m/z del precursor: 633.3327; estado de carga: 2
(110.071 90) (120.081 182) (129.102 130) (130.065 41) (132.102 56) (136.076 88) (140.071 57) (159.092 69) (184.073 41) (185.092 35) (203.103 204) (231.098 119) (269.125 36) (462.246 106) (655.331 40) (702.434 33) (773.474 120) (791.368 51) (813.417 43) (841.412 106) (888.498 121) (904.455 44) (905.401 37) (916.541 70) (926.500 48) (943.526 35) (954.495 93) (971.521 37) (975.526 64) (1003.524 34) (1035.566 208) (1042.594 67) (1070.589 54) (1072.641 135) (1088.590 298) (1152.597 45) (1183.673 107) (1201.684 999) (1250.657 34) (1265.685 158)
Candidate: TEFDAARLVML (0.99)
Precursor mass error: +1.8 ppm | Backbone bonds with an ion: 8 of 10 | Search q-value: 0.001 | Protein's organism: Homo sapiens | Observed mass: 1264.651 Da
Fragment assignments:
- 132.102: y1 +L
- 702.434: y6
- 773.474: y7 +A
- 888.498: y8 +D
- 1035.566: y9 +F
- 231.098: b2 +TE
- 791.368: b7
- 904.455: b8 +L
- 1003.524: b9 +V
- 203.103: a2
- 975.526: a9
- 120.081: imm(F)

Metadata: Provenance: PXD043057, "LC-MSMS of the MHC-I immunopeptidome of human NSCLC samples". The sample comes from Homo sapiens. Sample details: material: lung tumor tissue; clinical group: non-small cell lung carcinoma; extract: MHC class I immunoprecipitation (W6/32), eluted peptides. The peptides were measured without protease digestion. Spectrometer: orbitrap.